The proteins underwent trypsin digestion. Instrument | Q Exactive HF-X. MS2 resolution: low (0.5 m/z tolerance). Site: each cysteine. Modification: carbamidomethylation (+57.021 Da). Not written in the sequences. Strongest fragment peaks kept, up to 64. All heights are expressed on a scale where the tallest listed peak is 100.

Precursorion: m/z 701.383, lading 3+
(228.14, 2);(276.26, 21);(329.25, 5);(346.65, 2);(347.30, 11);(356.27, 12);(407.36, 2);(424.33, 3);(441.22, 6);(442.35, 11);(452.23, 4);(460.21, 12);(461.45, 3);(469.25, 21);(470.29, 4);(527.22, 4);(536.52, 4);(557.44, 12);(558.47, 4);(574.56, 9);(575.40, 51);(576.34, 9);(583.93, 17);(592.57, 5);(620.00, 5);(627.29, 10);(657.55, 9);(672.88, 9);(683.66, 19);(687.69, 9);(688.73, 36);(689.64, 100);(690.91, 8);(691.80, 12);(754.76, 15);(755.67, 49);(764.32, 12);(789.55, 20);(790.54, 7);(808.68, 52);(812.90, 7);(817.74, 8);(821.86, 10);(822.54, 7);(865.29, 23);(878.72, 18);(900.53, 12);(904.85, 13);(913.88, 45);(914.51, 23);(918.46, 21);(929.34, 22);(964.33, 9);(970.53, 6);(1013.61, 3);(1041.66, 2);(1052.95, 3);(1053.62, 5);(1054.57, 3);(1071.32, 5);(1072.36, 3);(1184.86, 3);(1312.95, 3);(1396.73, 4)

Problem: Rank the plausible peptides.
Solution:
  LNQIGTLTETLETIDLATR: confident

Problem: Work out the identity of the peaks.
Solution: 228.14 is b2 | 276.26 is y2 | 329.25 is y3-18 | 347.30 is y3 | 356.27 is b3 | 442.35 is y4-18 | 452.23 is b4-17 | 460.21 is y4 | 469.25 is b4 | 470.29 is b4 M+1 | 536.52 is b10(2+) | 557.44 is y5-18 | 558.47 is y5-18 M+1 | 575.40 is y5 | 576.34 is y5 M+1 | 583.93 is b11-18(2+) | 627.29 is b6 | 657.55 is b12(2+) | 672.88 is y12-18(2+) | 688.73 is y6 | 755.67 is b14-18(2+) | 764.32 is b14(2+) | 789.55 is y7 | 790.54 is y7 M+1 | 808.68 is y15-18(2+) | 817.74 is y15(2+) | 821.86 is b15(2+) | 865.29 is y16-18(2+) | 878.72 is b16(2+) | 900.53 is y8-18 | 913.88 is b17(2+) | 918.46 is y8 | 929.34 is y17-18(2+) | 970.53 is b9 | 1013.61 is y9-18 | 1053.62 is b10-18 | 1184.86 is b11 | 1396.73 is b13-18

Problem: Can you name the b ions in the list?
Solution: b2, b3, b4, b6, b9, b10, b11, b12, b14, b15, b16 and b17.

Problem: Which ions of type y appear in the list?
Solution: y2, y3, y4, y5, y6, y7, y8 and y15.

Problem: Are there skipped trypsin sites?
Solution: None present.